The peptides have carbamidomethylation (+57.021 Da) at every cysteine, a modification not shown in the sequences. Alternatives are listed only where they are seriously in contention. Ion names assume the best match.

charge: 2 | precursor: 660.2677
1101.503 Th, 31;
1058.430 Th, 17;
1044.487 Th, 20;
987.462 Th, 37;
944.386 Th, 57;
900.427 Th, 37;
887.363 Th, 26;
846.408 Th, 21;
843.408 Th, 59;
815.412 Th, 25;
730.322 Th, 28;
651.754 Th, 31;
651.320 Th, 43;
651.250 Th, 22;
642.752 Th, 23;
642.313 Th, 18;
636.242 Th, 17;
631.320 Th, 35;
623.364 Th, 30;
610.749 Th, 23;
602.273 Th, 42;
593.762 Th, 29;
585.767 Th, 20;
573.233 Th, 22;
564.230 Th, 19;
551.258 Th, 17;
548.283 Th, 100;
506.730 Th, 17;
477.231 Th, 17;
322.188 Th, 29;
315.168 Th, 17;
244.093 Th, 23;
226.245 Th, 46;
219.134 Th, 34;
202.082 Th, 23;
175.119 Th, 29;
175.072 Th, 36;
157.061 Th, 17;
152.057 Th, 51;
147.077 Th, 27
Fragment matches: 175.119 y1, 322.188 y2, 548.283 y4, 887.363 y7, 944.386 y8, 1058.430 y9, 573.233 y10++, 175.072 b2, 631.320 y5-H3PO4, 846.408 y8-H3PO4, 564.230 y10-H2O++, 157.061 b2-H2O, 244.093 b3-H2O, 147.077 a2, 651.754 p-NH3++, 202.082 internal-SN
Possible peptides:
1) SSSNGGTT(+79.97)PEFR - 98%
Modifications: phosphorylation on T8; Molecular formula: C50H79N16O24P; Monoisotopic mass: 1318.5191 Da; Explained intensity: 42%; Backbone bonds with an ion: 7 of 11; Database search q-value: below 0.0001; Order not fixed by the main ion series: G6-T8, P9-E10

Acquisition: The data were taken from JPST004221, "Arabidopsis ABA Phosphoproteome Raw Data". Origin (species): Arabidopsis thaliana. The sample: strain: Col-0; genotype: wild type; material: shoot; treatment: abscisic acid (ABA); dose: 50 µM; time: 90 min; extract: phosphopeptide enrichment (HAMMOC). Peptides were generated by digestion with trypsin. Spectra were recorded on Q Exactive using HCD fragmentation.